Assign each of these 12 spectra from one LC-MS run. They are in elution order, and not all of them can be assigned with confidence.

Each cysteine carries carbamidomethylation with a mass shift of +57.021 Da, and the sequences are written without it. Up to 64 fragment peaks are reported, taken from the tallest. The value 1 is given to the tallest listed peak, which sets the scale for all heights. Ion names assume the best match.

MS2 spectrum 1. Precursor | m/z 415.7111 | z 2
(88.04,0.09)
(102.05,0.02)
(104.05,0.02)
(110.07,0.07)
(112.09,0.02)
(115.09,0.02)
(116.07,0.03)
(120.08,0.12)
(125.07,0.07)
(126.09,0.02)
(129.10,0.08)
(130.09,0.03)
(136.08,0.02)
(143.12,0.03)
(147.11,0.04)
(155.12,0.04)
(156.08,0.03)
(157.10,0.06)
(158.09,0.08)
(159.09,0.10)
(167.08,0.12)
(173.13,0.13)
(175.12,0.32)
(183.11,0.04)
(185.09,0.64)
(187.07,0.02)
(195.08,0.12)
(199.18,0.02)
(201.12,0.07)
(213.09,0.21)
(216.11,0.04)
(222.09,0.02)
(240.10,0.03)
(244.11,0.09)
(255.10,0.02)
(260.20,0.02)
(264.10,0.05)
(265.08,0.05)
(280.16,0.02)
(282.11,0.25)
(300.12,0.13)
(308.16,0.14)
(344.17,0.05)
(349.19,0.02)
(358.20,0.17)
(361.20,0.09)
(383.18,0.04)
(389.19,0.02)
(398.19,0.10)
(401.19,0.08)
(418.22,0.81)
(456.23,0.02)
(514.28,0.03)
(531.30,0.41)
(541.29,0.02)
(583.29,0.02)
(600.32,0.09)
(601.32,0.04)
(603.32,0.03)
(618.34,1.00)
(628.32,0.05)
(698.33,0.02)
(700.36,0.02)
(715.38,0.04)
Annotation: [(175.12, "y1 +R"), (361.20, "y2 +W"), (418.22, "y3 +G"), (531.30, "y4 +L"), (618.34, "y5 +S"), (715.38, "y6 +P"), (358.20, "y6(2+)"), (213.09, "b2 +DP"), (300.12, "b3 +S"), (158.09, "y1-NH3"), (344.17, "y2-NH3"), (401.19, "y3-NH3"), (514.28, "y4-NH3"), (600.32, "y5-H2O"), (349.19, "y6-H2O(2+)"), (195.08, "b2-H2O"), (282.11, "b3-H2O"), (88.04, "a1"), (185.09, "a2"), (173.13, "internal SL-CO"), (183.11, "internal SL-H2O"), (201.12, "internal SL"), (216.11, "internal GW-CO"), (244.11, "internal GW"), (112.09, "R-NH3 immonium"), (159.09, "W immonium")]
Match: DPSLGWR (99%)
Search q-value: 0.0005 | Protein's organism: Cupriavidus metallidurans | Residues the ladder does not order: none

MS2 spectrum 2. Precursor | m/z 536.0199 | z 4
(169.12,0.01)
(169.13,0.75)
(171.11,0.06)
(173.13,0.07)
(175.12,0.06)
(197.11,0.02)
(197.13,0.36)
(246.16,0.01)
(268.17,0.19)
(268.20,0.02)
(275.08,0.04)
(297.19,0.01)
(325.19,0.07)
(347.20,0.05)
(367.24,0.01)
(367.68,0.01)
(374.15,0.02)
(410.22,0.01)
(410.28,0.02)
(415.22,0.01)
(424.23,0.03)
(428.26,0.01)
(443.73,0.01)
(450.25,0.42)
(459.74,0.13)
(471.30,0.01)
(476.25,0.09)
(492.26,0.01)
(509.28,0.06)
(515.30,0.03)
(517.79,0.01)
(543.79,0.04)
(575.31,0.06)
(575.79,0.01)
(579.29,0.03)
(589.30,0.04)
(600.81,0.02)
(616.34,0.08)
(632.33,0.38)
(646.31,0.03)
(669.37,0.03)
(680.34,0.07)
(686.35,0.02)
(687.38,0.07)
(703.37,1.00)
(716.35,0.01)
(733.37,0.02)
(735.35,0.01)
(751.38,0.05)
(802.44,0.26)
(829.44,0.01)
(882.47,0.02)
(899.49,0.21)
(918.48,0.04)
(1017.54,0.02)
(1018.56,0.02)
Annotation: [(175.12, "y1 +R"), (492.26, "y4 +AM[Oxidation]V"), (579.29, "y5 +S"), (680.34, "y6 +T"), (751.38, "y7 +A"), (367.68, "b7(2+)"), (424.23, "b8(2+) +L"), (918.48, "b9 +A"), (459.74, "b9(2+)"), (1017.54, "b10 +V"), (509.28, "b10(2+)"), (589.30, "b11(2+) +C"), (646.31, "b12(2+) +N"), (515.30, "y5-CH4SO"), (616.34, "y6-CH4SO"), (687.38, "y7-CH4SO"), (733.37, "y7-H2O"), (716.35, "b7-H2O"), (829.44, "b8-H2O"), (415.22, "b8-H2O(2+)"), (173.13, "a2")]
Match: SLGHTHTLAVCNVATSAM[Oxidation]VR (90%)
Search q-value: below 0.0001 | Protein's organism: Cupriavidus metallidurans | Residues the ladder does not order: S1-T7, A17-V19

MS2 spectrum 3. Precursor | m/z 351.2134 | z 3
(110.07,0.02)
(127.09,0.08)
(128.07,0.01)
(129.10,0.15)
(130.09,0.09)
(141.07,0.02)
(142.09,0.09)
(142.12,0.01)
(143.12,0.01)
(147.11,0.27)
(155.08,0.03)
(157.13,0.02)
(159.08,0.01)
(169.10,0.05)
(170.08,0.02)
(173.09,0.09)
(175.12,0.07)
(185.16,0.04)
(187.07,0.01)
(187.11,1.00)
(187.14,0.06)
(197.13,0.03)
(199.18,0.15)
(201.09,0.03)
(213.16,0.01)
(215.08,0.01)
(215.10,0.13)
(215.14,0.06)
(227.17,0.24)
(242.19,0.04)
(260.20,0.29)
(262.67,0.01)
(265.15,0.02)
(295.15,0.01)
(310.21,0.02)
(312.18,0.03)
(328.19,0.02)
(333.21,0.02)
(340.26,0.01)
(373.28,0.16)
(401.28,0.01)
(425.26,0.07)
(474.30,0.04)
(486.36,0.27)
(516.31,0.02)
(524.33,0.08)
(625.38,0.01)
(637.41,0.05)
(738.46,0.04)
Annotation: [(175.12, "y1 +R"), (312.18, "y2 +H"), (425.26, "y3 +I"), (524.33, "y4 +V"), (262.67, "y4(2+)"), (637.41, "y5 +L"), (738.46, "y6 +T"), (201.09, "b2 +AE"), (295.15, "y2-NH3"), (173.09, "a2"), (110.07, "H immonium")]
Match: AELTLVIHR (90%)
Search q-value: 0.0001 | Protein's organism: Cupriavidus metallidurans | Residues the ladder does not order: A1-E2

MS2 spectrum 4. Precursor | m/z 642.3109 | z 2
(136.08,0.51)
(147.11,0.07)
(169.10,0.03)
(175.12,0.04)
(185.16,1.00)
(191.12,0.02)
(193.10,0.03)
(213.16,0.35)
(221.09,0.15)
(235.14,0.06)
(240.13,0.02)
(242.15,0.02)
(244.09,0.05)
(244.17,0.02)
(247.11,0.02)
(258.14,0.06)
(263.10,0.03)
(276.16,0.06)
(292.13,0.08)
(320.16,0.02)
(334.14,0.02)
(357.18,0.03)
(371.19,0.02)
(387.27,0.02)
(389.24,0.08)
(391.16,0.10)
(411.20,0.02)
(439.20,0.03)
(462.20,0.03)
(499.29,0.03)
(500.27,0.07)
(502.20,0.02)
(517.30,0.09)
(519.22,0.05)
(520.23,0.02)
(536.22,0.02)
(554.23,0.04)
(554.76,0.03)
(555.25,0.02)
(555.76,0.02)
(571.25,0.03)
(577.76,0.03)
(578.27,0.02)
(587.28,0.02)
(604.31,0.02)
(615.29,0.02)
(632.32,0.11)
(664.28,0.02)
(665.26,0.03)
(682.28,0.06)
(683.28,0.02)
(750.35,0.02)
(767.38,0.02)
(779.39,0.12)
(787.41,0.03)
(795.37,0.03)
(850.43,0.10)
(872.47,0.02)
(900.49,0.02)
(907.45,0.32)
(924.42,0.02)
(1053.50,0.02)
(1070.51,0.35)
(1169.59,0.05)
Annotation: [(175.12, "y1 +R"), (387.27, "y3 +IV"), (872.47, "y7"), (578.27, "y10-NH3(2+)")]
Match: [Gln->pyro-Glu]-QNADGNWQIVR (90%)
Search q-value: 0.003 | Protein's organism: Cupriavidus metallidurans | Residues the ladder does not order: Q1-D4, G5-Q8, I9-V10
Probable co-eluting peptide: IVYGAFDQIEK, 2+, precursor 641.84. Ions: y1 147.11, b2 213.16, y3 389.24, y4 517.30, y6 779.39, y7 850.43, y8 907.45, y9 1070.51, y10 1169.59

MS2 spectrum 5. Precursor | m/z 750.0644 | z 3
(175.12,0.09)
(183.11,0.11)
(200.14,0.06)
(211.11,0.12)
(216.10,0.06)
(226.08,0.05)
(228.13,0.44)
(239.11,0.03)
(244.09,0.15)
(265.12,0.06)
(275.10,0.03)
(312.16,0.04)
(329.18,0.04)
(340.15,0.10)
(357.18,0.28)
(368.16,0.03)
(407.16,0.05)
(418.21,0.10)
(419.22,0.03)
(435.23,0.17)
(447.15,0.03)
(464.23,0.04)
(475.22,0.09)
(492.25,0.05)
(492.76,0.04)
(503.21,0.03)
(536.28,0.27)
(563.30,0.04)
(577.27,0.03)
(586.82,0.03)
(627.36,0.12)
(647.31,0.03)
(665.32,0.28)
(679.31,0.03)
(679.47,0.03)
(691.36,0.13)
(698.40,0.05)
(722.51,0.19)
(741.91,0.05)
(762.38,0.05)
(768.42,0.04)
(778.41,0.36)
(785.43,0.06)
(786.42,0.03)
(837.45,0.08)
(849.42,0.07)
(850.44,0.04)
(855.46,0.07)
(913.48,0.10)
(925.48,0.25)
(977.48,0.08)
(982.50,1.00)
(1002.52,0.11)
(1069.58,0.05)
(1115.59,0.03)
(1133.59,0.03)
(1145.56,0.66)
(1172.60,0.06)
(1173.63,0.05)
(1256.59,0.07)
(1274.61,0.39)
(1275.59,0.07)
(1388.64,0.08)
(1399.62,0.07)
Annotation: [(175.12, "y1 +R"), (464.23, "y4 +AAM[Oxidation]"), (563.30, "y5 +V"), (691.36, "y7 +GA"), (762.38, "y8 +A"), (849.42, "y9 +S"), (977.48, "y11 +GA"), (768.42, "b8"), (855.46, "b9 +S"), (1002.52, "b10 +F"), (586.82, "b12(2+) +IG"), (627.36, "y7-CH4SO"), (698.40, "y8-CH4SO"), (785.43, "y9-CH4SO"), (913.48, "y11-CH4SO"), (1069.58, "y13-CH4SO"), (837.45, "b9-H2O"), (419.22, "b9-H2O(2+)"), (492.76, "b10-H2O(2+)")]
Match: AGLKPSDVSFIGVGASAGAVAAM[Oxidation]R (90%)
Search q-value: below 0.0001 | Protein's organism: Cupriavidus metallidurans | Residues the ladder does not order: A1-V8, I11-G12, G14-A15, G18-A19, A21-M23

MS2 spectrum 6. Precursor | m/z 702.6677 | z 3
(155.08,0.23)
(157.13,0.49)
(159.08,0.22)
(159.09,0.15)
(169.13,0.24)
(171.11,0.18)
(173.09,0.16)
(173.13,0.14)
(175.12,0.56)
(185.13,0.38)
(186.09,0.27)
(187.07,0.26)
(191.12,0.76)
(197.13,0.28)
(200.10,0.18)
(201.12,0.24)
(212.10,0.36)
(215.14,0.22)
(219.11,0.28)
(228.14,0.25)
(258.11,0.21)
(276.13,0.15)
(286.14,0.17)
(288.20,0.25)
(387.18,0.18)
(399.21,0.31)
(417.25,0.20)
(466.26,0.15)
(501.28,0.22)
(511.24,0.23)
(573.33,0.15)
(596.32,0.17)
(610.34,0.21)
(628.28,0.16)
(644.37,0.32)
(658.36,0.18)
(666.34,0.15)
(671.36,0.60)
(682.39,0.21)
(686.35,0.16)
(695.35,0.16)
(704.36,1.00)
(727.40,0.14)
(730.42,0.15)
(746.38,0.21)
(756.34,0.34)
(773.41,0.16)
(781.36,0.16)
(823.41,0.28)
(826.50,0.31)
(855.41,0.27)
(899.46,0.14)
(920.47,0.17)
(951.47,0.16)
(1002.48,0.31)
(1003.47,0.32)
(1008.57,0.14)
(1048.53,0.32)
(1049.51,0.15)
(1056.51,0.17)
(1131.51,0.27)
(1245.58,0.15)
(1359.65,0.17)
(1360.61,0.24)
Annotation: [(175.12, "y1 +R"), (399.21, "y3 +HS"), (628.28, "y5 +DN"), (756.34, "y6 +Q"), (855.41, "y7 +V"), (1002.48, "y8 +F"), (1131.51, "y9 +E"), (1359.65, "y11 +DL"), (219.11, "b2 +AF"), (276.13, "b3 +G"), (191.12, "a2"), (258.11, "internal GEA"), (286.14, "internal GLD")]
Match: AFGEATGLDLEFVQDNHSR (99%)
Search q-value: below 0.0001 | Protein's organism: Cupriavidus metallidurans | Residues the ladder does not order: A1-F2, E4-L8, D9-L10, D15-N16, H17-S18

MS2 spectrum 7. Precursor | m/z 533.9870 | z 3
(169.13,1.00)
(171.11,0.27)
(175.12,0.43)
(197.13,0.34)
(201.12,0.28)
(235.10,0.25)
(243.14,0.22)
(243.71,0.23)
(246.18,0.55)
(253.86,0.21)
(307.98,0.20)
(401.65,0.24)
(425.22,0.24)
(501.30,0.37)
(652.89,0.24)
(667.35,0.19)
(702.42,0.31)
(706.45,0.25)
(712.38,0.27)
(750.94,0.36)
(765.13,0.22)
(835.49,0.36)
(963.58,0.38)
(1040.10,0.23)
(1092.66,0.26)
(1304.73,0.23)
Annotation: [(246.18, "y2 +VK"), (706.45, "y6"), (835.49, "y7 +E"), (963.58, "y8 +K"), (652.89, "y11(2+) +NNI"), (702.42, "y12(2+) +V"), (750.94, "y13(2+) +P"), (197.13, "b2 +VP"), (169.13, "a2")]
Match: VPVNNIKELIAYVK (99%)
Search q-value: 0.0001 | Protein's organism: Cupriavidus metallidurans | Residues the ladder does not order: N4-I6, L9-Y12, V13-K14

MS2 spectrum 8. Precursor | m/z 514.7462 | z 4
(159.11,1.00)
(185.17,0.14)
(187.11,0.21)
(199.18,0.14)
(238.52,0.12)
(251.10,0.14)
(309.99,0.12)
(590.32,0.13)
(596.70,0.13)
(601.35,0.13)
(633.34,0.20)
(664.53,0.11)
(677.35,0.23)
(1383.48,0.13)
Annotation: [(159.11, "y3(2+) +LGK"), (601.35, "y5 +HF"), (187.11, "b2 +SV")]
Match: SVMFEDHFDIAYHFLGK (60%); alternatively something else (40%)

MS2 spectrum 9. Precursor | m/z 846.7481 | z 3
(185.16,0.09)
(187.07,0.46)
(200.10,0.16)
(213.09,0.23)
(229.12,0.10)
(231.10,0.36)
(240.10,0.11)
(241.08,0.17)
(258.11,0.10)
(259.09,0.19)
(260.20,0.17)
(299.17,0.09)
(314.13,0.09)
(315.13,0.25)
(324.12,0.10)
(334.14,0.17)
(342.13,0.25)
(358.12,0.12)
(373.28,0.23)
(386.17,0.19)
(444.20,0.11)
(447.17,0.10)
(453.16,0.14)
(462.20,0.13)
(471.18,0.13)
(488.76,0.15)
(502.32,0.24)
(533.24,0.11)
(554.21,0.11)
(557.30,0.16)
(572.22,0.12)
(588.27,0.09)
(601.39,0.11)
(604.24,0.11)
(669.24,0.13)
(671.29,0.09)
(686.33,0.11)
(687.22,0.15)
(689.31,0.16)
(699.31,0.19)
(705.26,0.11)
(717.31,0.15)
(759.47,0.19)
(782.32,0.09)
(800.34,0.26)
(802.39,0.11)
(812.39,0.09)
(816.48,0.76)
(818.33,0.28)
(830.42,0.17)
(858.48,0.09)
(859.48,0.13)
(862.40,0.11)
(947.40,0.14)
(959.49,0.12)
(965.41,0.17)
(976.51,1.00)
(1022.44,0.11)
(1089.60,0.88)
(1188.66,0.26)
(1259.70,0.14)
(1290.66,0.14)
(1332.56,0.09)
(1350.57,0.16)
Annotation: [(260.20, "y2 +IK"), (373.28, "y3 +L"), (502.32, "y4 +E"), (601.39, "y5 +V"), (759.47, "y7 +GT"), (816.48, "y8 +G"), (976.51, "y9 +C"), (488.76, "y9(2+)"), (1089.60, "y10 +L"), (1188.66, "y11 +V"), (1259.70, "y12 +A"), (259.09, "b2 +EE"), (705.26, "b6"), (818.33, "b7 +L"), (965.41, "b8 +F"), (1022.44, "b9 +G"), (1350.57, "b12 +EQA"), (959.49, "y9-NH3"), (241.08, "b2-H2O"), (342.13, "b3-H2O"), (471.18, "b4-H2O"), (572.22, "b5-H2O"), (800.34, "b7-H2O"), (947.40, "b8-H2O"), (1332.56, "b12-H2O"), (231.10, "a2"), (187.07, "internal GE"), (200.10, "internal QA"), (229.12, "internal DL"), (240.10, "internal EQ-H2O"), (258.11, "internal EQ"), (299.17, "internal QAV"), (315.13, "internal GEQ"), (334.14, "internal FGE"), (386.17, "internal GEQA"), (447.17, "internal TETD"), (462.20, "internal FGEQ")]
Match: EETETDLFGEQAVLCGGTVELIK (99%)
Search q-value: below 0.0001 | Protein's organism: Cupriavidus metallidurans | Residues the ladder does not order: T3-D6, E10-Q11, G17-T18, I22-K23

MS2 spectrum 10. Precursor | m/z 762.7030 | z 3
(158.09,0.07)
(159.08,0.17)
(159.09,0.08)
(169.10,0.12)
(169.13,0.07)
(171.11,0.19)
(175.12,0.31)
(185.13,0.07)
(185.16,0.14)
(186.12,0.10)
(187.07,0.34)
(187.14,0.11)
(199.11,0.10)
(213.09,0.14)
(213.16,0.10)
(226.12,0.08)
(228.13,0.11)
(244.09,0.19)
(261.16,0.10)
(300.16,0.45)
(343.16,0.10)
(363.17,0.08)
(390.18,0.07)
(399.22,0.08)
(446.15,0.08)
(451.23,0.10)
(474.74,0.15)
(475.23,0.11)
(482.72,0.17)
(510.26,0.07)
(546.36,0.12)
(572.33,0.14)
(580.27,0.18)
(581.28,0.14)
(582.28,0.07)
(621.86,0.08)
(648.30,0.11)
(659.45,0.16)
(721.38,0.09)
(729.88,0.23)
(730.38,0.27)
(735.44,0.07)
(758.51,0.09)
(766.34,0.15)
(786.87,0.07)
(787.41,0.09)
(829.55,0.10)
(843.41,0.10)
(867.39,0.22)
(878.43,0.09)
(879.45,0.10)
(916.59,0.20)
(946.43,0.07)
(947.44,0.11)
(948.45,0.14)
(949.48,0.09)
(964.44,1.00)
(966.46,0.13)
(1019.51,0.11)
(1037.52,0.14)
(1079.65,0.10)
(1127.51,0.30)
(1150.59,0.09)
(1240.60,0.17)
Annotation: [(175.12, "y1 +R"), (451.23, "y3 +FE"), (226.12, "y3(2+)"), (580.27, "y4 +E"), (766.34, "y6 +AD"), (867.39, "y7 +T"), (964.44, "y8 +P"), (482.72, "y8(2+)"), (1127.51, "y9 +Y"), (1240.60, "y10 +L"), (187.07, "b2 +DA"), (300.16, "b3 +L"), (399.22, "b4 +V"), (947.44, "b9"), (158.09, "y1-NH3"), (946.43, "y8-H2O"), (159.08, "a2"), (171.11, "internal PT-CO"), (185.13, "internal AL"), (185.16, "internal LV-CO"), (199.11, "internal PT"), (213.16, "internal LV"), (228.13, "internal QV"), (363.17, "internal SFQ")]
Match: DALVGESFQVLYPTADEFER (99%)
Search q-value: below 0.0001 | Protein's organism: Cupriavidus metallidurans | Residues the ladder does not order: D1-A2, G5-Q9, A15-D16, F18-E19

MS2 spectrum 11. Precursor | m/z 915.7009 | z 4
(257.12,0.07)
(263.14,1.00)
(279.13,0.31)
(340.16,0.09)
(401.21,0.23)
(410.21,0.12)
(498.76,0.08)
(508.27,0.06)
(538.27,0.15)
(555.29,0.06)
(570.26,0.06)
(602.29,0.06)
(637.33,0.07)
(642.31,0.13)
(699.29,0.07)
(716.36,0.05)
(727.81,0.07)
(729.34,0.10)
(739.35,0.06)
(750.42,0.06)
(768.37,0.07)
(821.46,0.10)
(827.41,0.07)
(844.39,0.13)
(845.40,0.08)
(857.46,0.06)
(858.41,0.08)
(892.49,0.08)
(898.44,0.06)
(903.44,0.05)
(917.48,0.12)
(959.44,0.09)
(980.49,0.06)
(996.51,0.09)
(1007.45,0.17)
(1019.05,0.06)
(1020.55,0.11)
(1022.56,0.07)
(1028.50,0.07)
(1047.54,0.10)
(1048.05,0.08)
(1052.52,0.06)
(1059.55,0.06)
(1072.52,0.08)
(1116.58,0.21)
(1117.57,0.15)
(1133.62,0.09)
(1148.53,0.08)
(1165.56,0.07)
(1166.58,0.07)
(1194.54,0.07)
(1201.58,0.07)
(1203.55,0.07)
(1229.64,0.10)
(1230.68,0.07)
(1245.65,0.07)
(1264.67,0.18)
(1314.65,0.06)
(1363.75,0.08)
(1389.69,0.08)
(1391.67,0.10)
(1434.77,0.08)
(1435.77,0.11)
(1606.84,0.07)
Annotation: [(401.21, "y3 +PER"), (538.27, "y4 +H"), (637.33, "y5 +V"), (750.42, "y6 +L"), (821.46, "y7 +A"), (892.49, "y8 +A"), (1020.55, "y9 +Q"), (1133.62, "y10 +L"), (1264.67, "y11 +M"), (1363.75, "y12 +V"), (1434.77, "y13 +A"), (1606.84, "y15 +TA"), (263.14, "b2 +YV"), (844.39, "b8"), (1007.45, "b9 +Y"), (727.81, "b12(2+) +WNM[Oxidation]"), (1435.77, "y13 iso1")]
Match: YVGHTSQAYWNM[Oxidation]IGPFGGATAAVMLQAALVHPER (90%)
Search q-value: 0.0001 | Protein's organism: Cupriavidus metallidurans | Residues the ladder does not order: Y1-V2, G3-A8, W10-M12, I13-A19, T20-A21, P32-R34

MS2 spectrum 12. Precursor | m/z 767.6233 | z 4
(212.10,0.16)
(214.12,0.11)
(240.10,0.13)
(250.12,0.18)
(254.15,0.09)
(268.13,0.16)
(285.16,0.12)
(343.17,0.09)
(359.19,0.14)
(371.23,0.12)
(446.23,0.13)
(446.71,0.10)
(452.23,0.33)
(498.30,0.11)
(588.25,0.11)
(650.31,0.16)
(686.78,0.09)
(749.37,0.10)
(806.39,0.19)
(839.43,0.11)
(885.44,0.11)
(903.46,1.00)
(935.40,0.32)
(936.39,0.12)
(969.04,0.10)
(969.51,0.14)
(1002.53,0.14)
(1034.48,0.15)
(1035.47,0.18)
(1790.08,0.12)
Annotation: [(359.19, "y3 +PDK"), (446.23, "y4 +S"), (650.31, "y6 +GF"), (749.37, "y7 +V"), (806.39, "y8 +G"), (903.46, "y9 +P"), (452.23, "y9(2+)"), (1002.53, "y10 +V"), (212.10, "b2 +NP"), (588.25, "b5 +DNF"), (935.40, "b8 +FAE"), (885.44, "y9-H2O"), (214.12, "internal GVG")]
Match: NPDNFFAEVEQASFAPSTIVPGVGFSPDK (90%)
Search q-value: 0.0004 | Protein's organism: Cupriavidus metallidurans | Residues the ladder does not order: N1-P2, D3-F5, F6-E8, V9-I19, G24-F25, P27-K29

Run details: Material from Cupriavidus metallidurans CH34 was analysed. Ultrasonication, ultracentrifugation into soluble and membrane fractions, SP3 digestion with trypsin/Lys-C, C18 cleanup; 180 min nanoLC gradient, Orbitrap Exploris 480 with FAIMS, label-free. Experimental condition: medium: Tris-buffered mineral salt medium with sodium gluconate. Cleavage enzyme: trypsin. The instrument in this experiment was Orbitrap Exploris 480; ions were fragmented by HCD.